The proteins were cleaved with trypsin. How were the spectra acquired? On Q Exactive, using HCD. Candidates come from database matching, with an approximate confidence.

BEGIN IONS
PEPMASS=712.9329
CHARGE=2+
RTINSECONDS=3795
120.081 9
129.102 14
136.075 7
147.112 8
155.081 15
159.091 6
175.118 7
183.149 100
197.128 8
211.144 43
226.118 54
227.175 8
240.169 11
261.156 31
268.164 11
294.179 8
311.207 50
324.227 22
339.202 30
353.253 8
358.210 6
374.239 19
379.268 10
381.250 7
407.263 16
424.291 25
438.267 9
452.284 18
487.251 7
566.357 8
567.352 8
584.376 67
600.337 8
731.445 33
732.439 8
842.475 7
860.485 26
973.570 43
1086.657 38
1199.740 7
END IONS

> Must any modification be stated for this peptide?
None to report.

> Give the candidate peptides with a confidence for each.
AGPILLEFPLLNK (almost certain, 99%)

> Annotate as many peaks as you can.
m/z 120.081: immonium F
m/z 129.102: y1-H2O
m/z 147.112: y1
m/z 155.081: internal GP
m/z 183.149: internal PI-CO
m/z 211.144: internal PI
m/z 226.118: b3
m/z 227.175: internal IL
m/z 261.156: y2
m/z 268.164: internal GPI
m/z 311.207: a4
m/z 324.227: internal PIL
m/z 339.202: b4
m/z 358.210: internal FPL
m/z 374.239: y3
m/z 381.250: internal GPIL
m/z 424.291: a5
m/z 438.267: internal PLLN
m/z 452.284: b5
m/z 487.251: internal LEFP
m/z 566.357: internal PILLE
m/z 567.352: y5-NH3
m/z 584.376: y5
m/z 731.445: y6
m/z 842.475: y7-H2O
m/z 860.485: y7
m/z 973.570: y8
m/z 1086.657: y9
m/z 1199.740: y10

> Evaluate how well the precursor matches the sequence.
The theoretical m/z is 712.9292, which gives an error of +5.2 ppm.

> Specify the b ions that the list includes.
b3, b4 and b5.

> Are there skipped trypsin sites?
No missed cleavages.

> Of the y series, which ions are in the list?
y1, y2, y3, y5, y6, y7, y8, y9 and y10.